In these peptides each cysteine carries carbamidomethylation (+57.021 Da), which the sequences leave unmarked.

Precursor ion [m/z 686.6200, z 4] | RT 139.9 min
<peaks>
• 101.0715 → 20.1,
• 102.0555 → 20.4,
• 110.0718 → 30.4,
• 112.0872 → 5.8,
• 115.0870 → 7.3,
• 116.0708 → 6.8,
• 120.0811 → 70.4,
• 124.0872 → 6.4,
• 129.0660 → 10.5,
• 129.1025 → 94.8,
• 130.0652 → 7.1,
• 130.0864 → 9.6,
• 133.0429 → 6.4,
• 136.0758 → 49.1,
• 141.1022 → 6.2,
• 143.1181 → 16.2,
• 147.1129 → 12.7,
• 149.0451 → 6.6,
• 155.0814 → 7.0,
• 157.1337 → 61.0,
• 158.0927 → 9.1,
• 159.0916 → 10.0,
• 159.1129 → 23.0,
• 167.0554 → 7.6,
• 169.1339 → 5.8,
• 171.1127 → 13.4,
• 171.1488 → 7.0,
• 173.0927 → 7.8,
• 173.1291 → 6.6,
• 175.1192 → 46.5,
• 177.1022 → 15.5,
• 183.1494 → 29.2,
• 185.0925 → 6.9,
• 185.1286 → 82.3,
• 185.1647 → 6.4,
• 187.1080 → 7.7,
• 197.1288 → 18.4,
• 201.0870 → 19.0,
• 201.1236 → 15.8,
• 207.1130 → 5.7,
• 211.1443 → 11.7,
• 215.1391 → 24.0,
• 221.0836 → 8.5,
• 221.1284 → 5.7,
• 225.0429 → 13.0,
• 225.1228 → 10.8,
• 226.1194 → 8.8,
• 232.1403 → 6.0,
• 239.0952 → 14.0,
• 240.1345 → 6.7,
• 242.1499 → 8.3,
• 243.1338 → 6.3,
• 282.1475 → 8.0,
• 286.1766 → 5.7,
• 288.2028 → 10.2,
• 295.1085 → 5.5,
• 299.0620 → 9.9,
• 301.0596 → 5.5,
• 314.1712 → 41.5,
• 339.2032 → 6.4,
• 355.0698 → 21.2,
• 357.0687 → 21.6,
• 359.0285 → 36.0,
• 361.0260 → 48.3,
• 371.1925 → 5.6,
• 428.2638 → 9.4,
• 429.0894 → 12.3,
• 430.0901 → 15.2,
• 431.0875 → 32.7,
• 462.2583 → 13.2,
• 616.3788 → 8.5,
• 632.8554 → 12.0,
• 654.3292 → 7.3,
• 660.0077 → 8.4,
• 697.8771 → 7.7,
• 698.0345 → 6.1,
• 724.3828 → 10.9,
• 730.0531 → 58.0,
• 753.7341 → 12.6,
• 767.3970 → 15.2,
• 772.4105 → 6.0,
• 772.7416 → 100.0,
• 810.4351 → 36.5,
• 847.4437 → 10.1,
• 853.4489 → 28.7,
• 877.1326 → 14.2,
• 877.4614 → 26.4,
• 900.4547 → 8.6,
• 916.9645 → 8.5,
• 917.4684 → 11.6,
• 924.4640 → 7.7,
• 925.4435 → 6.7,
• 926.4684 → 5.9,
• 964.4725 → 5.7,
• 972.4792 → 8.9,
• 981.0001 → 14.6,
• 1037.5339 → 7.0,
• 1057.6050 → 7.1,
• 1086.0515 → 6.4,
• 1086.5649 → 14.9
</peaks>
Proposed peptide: LAEIGAPIQGNREELVERLQSYTR as its M+1 isotope [good]
Monoisotopic mass: 2741.4460 Da
Share of listed intensity explained: 42%
Protein: Splicing factor 3B subunit 2 (SF3B2, Q13435)
Location: 36-59
Species: Homo sapiens
Stretches of unproven order: P7-I8, Q9-E14, L15-E17, R18-T23
Fragment matches: 175.1192: y1, 462.2583: y7²⁺, 632.8554: y10²⁺, 660.0077: y16³⁺, 730.0531: y18³⁺, 753.7341: y19³⁺, 772.7416: y20³⁺, 810.4351: y21³⁺, 853.4489: y22³⁺, 877.1326: y23³⁺, 185.1286: b2, 314.1712: b3, 158.0927: y1-NH3, 916.9645: y15-NH3²⁺, 981.0001: y16-NH3²⁺, 1037.5339: y17-NH3²⁺, 157.1337: a2, 286.1766: a3, 226.1194: internal GAP, 242.1499: internal IGA, 339.2032: internal PIQ, 371.1925: internal AEIG, 101.0715: Imm-Q, 102.0555: Imm-E, 112.0872: Imm-R-NH3, 136.0758: Imm-Y, 877.4614: y23³⁺+i, 917.4684: y15-NH3²⁺+i

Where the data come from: Sampled organism(s): Homo sapiens. Experimental condition: material: peripheral blood mononuclear cells; treatment: inflammatory stimulation plus dexamethasone; extract: nuclear proteins; method: Q Exactive LC-MS/MS. The digesting enzyme was trypsin. Fragmentation method: HCD.